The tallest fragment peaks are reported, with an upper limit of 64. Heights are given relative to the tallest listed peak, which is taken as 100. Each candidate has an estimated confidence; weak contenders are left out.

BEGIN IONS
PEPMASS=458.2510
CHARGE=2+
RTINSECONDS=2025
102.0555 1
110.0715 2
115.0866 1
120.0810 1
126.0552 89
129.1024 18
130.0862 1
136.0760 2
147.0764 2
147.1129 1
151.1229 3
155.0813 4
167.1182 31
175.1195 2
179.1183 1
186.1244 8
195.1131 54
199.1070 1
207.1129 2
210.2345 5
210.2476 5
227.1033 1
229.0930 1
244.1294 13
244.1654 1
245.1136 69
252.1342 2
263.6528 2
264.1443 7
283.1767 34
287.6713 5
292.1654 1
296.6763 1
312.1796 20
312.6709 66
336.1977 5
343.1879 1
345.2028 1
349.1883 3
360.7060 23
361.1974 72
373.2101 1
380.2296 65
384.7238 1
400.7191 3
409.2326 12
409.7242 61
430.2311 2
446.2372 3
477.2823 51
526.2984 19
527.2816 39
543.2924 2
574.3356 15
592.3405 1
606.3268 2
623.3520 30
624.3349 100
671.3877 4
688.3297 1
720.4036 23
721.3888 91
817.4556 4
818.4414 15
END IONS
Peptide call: PPPPPSVPQ, 0.99
Theoretical neutral mass: 914.4862 Da | From protein: Histone-lysine N-methyltransferase NSD3 (NSD3, Q9BZ95) | Taxon: Homo sapiens | Order not shown by the fragments: S6-V7
Peak labels: [(147.08, "y1+"), (167.12, "a2+"), (195.11, "b2+"), (227.10, "y2-NH3+"), (244.13, "y2+"), (292.17, "b3+"), (430.23, "y4+"), (527.28, "y5+"), (606.33, "y6-H2O+"), (624.33, "y6+"), (721.39, "y7+"), (818.44, "y8+")]

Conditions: The origin of the sample is Homo sapiens. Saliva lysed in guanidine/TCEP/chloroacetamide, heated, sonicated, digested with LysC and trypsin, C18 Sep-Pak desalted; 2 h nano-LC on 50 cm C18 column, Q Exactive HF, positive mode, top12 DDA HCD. The sample: material: stimulated saliva; extract: LysC and trypsin digest; method: nano-LC C18 reversed phase, Q Exactive HF, top12 DDA HCD. Precursors were fragmented using HCD.